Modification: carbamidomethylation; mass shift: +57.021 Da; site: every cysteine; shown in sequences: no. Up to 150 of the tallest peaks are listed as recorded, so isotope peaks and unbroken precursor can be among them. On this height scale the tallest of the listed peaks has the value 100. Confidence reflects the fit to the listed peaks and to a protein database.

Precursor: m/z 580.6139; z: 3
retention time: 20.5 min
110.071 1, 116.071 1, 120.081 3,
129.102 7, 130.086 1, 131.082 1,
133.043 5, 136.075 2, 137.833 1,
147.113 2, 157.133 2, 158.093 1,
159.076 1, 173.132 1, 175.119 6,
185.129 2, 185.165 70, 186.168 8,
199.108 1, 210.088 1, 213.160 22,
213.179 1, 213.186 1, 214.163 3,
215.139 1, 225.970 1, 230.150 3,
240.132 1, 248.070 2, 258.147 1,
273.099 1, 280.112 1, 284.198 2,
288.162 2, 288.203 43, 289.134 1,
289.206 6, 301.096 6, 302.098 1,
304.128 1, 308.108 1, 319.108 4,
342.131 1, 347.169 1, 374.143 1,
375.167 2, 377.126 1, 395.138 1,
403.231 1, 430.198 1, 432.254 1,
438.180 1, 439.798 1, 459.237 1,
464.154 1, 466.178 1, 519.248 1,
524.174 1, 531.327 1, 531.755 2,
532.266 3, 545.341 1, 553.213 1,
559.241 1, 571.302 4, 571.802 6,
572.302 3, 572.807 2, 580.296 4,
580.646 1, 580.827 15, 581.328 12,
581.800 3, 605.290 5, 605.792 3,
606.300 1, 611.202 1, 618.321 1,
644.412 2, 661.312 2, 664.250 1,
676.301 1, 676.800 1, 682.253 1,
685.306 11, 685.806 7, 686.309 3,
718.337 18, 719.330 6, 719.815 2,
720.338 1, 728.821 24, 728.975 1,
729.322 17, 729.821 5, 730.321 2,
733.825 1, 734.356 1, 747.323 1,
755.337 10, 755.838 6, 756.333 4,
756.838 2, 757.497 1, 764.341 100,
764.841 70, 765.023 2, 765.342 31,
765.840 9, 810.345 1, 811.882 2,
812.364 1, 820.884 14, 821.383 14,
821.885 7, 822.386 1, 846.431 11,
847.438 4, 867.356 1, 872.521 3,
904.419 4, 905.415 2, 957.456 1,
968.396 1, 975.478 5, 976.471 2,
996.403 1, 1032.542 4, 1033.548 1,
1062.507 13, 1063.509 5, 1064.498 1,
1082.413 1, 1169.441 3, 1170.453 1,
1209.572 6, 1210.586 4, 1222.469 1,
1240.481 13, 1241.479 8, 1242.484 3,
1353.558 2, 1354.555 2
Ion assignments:
- F immonium, 120.081
- int AS-CO, 131.082
- C(cam) immonium, 133.043
- int IA-CO, 157.133
- y1-NH3, 158.093
- int AS, 159.076
- y1, 175.119
- int IA, 185.129
- a2, 185.165
- a2 isotope, 186.168
- b2, 213.160
- b2 isotope, 214.163
- int EK-CO, 230.150
- int EK-H2O, 240.132
- int SC, 248.070
- int EK, 258.147
- int CF-CO, 280.112
- b3, 284.198
- y2, 288.203
- y2 isotope, 289.206
- int ASC-H2O, 301.096
- int ASC-H2O isotope, 302.098
- int CF, 308.108
- int ASC, 319.108
- int SCF-H2O, 377.126
- int SCF, 395.138
- y3, 403.231
- int ASCF, 466.178
- y9(2+), 531.755
- y4, 532.266
- y10(2+), 605.290
- y10(2+) isotope, 605.792
- y5, 661.312
- y11-H2O(2+), 676.301
- y11-H2O(2+) isotope, 676.800
- y11(2+), 685.306
- y11(2+) isotope, 685.806
- y11(2+) 2nd isotope, 686.309
- y6, 718.337
- y12-H2O(2+), 719.815
- y12(2+), 728.821
- y12(2+) isotope, 729.322
- y12(2+) 2nd isotope, 729.821
- y12(2+) 3rd isotope, 730.321
- y13-H2O(2+), 755.337
- y13-H2O(2+) isotope, 755.838
- y13-H2O(2+) 2nd isotope, 756.333
- y13-H2O(2+) 3rd isotope, 756.838
- y13(2+), 764.341
- y13(2+) isotope, 764.841
- y13(2+) 2nd isotope, 765.342
- y13(2+) 3rd isotope, 765.840
- y14-H2O(2+), 811.882
- y14-NH3(2+), 812.364
- y14(2+), 820.884
- y14(2+) isotope, 821.383
- y14(2+) 2nd isotope, 821.885
- y14(2+) 3rd isotope, 822.386
- y7, 846.431
- y7 isotope, 847.438
- y8-H2O, 957.456
- y8, 975.478
- y9, 1062.507
- y9 isotope, 1063.509
- y10, 1209.572
Peptide: VIASCFSEKGEEDLR 99%
PTMs: only the fixed ones; Molecular formula: C73H118N20O27S; Monoisotopic mass: 1738.8196 Da; Explained intensity: 79%; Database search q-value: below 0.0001; Protein's organism: Scophthalmus maximus; Observed mass: 1738.820 Da; Order not fixed by the main ion series: none
Likely also present: KCDIIVISGR (2+, m/z 580.83): b2 289.134, y4 432.254, y5 531.327, y6 644.412, y7 757.497, y8 872.521

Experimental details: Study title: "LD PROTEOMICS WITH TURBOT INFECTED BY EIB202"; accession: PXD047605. The sample is from Scophthalmus maximus. Sample conditions: material: liver lipid droplets; time: 48 hours post-injection; treatment: PBS injection (control). The digestion used trypsin. Which instrument and fragmentation? Q Exactive HF and HCD.